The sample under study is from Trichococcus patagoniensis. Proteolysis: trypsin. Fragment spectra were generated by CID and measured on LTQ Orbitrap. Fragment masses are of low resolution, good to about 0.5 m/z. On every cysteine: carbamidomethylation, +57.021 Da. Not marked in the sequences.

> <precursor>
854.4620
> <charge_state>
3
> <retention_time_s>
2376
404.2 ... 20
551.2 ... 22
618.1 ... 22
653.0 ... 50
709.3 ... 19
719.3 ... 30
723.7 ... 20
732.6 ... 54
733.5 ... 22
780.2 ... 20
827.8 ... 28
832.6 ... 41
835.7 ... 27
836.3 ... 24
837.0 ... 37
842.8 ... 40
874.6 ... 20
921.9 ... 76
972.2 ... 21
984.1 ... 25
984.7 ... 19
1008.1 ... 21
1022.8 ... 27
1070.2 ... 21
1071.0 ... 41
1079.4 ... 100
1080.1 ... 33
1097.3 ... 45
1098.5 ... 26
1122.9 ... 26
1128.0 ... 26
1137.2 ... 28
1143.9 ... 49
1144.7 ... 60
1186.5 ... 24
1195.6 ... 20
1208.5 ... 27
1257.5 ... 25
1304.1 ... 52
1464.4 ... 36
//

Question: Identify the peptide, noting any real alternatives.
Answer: GFLTKPNILICCPTNITTIEQK
Estimated confidence: secure, 99%

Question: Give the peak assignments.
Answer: y3 (404.2); y5 (618.1); y11 2+ (653.0); b12 2+ (709.3); y6 (719.3); y12-H2O 2+ (723.7); y12 2+ (732.6); y7 (832.6); y21 3+ (835.7); b16 2+ (921.9); b17 2+ (972.2); y17 2+ (1008.1); b18 2+ (1022.8); b19 2+ (1079.4); b10 (1097.3); b10 iso1 (1098.5); y19 2+ (1122.9); b20 2+ (1143.9); b21 2+ (1208.5); b11 (1257.5); y12 (1464.4)

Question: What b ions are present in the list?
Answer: b10, b11, b12, b16, b17, b18, b19, b20 and b21.

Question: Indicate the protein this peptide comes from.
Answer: Cell shape-determining protein MreB (mreB, A0A2T5IN65), residues 90 to 111.